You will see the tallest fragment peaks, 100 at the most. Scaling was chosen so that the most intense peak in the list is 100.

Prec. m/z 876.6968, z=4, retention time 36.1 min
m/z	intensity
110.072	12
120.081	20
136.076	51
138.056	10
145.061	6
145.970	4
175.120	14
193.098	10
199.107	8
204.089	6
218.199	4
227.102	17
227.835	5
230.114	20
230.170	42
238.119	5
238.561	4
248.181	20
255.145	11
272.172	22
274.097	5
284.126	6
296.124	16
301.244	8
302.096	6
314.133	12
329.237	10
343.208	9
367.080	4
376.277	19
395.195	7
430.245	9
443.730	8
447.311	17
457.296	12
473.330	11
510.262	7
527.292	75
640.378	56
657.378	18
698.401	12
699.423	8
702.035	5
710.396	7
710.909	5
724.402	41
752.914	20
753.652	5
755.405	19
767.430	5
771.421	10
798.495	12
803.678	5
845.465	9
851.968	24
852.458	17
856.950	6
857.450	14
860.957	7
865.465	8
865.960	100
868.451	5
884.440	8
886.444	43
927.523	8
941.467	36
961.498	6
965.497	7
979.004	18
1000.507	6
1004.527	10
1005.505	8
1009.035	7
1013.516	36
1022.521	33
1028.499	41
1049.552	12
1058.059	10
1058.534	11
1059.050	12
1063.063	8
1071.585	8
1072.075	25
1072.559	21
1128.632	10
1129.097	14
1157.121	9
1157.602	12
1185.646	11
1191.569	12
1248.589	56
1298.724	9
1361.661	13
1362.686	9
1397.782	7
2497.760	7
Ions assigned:
| m/z | ion |
|---|---|
| 120.08 | F immonium |
| 136.08 | Y immonium |
| 145.06 | internal SG |
| 175.12 | y1 |
| 199.11 | internal PE-CO |
| 227.10 | internal PE |
| 230.17 | tag ion |
| 255.15 | y2-NH3 |
| 272.17 | y2 |
| 284.13 | internal GPE |
| 296.12 | internal PES-H2O |
| 301.24 | a1 |
| 302.10 | internal GED |
| 314.13 | internal PES |
| 329.24 | b1 |
| 343.21 | y3 |
| 430.25 | y4 |
| 457.30 | b2 |
| 510.26 | y5-NH3 |
| 527.29 | y5 |
| 640.38 | y6 |
| 657.38 | b4 |
| 724.40 | b9^2 |
| 752.91 | b10^2 |
| 755.41 | y7 |
| 771.42 | b5 |
| 856.95 | b12-H2O^2 |
| 857.45 | b12-NH3^2 |
| 865.96 | b12^2 |
| 868.45 | b6-H2O |
| 884.44 | y8 |
| 886.44 | b6 |
| 941.47 | y9 |
| 979.00 | b14^2 |
| 1013.52 | b15-H2O^2 |
| 1022.52 | b15^2 |
| 1028.50 | y10 |
| 1063.06 | b16-H2O^2 |
| 1157.12 | b18^2 |
| 1191.57 | y11 |
| 1248.59 | y12 |
| 1361.66 | y13 |
First choice: (tmt)-VQAENDFGK(tmt)GPEPESVIGYSGEDLPSAPR
Reliability: 99%
Theoretical neutral mass: 3502.7622 Da
Precursor error: -1.2 ppm
Intensity explained: 65%
Cleavages seen: 23 of 28
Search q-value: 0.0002
Protein's organism: Homo sapiens
Order not fixed by the main ion series: A3-E4, F7-K9, P11-E12, P13-E14

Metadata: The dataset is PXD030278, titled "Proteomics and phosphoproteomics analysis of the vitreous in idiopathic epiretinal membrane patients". Origin (species): Homo sapiens. The sample: material: vitreous humor. The proteins had been digested by trypsin. Instrument = Orbitrap Exploris 480; fragmentation = HCD.